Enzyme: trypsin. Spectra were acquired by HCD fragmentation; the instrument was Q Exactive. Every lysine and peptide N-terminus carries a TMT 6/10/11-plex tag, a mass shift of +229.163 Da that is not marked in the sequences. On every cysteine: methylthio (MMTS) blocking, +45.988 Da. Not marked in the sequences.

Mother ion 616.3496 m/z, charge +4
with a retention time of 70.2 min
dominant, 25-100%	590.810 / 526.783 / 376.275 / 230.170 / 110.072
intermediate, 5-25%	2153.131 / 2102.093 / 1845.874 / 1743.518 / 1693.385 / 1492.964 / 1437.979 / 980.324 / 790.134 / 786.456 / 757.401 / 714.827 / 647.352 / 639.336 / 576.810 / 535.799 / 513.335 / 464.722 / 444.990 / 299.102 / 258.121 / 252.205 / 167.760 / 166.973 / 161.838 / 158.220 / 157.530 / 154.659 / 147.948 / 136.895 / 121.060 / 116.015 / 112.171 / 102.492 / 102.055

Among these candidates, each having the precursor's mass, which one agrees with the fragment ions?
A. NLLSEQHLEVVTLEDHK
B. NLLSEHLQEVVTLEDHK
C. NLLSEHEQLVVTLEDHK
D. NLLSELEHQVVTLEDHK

C fits best. Counting the matched b and y ions gives 6 for A, 6 for B, 8 for C and 6 for D.

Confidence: 99%
Fragment ions: {"E immonium": 102.055, "H immonium": 110.072, "cleaved tag": 230.170, "y1": 376.275, "y2": 513.335, "b7^2": 526.783, "y7^2": 535.799, "b8^2": 590.810, "b9^2": 647.352, "y4": 757.401, "b5": 786.456}